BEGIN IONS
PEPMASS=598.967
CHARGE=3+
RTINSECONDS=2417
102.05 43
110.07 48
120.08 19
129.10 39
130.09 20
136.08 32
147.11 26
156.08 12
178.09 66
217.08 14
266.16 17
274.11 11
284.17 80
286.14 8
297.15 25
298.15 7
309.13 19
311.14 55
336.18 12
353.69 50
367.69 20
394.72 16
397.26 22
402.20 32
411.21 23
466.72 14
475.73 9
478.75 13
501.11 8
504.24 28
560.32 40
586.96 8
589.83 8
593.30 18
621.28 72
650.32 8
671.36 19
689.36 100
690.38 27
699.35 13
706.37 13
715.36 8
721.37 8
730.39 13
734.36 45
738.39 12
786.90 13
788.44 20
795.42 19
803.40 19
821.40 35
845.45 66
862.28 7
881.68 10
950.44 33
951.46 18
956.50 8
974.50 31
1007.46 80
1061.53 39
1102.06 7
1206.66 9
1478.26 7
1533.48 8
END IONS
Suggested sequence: (+42.01)-YMRQISEGVEYIHK
Posterior probability: 0.99
Mods: acetylation on the N-terminus
Intensity explained: 82%
Protein: Myosin light chain kinase, smooth muscle (MYLK, Q15746)
Measured neutral mass: 1793.879 Da
Order taken from the database: M2-Q4
Assignments: Imm-E 102.05, Imm-H 110.07, y1-H2O 129.10, y1-NH3 130.09, Imm-Y 136.08, y1 147.11, a1 178.09, internal SE 217.08, y2-H2O 266.16, internal SEG 274.11, y2 284.17, internal EGV 286.14, a2 309.13, b4²⁺ 311.14, y5-H2O²⁺ 336.18, b5²⁺ 367.69, y6²⁺ 394.72, y3 397.26, b6-H2O²⁺ 402.20, b6²⁺ 411.21, b7-H2O²⁺ 466.72, b7²⁺ 475.73, y8-H2O²⁺ 478.75, b8²⁺ 504.24, y4 560.32, precursor-NH3³⁺ 593.30, b4 621.28, y5-H2O 671.36, y5 689.36, a5 706.37, y12-NH3²⁺ 721.37, b5 734.36, y13-NH3²⁺ 786.90, y6 788.44, y13²⁺ 795.42, b6-H2O 803.40, b6 821.40, y7 845.45, b7 950.44, y8 974.50, b8 1007.46, y9 1061.53

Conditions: The sample was sourced from Homo sapiens. Protein cleavage by trypsin. Fragmentation was carried out by HCD.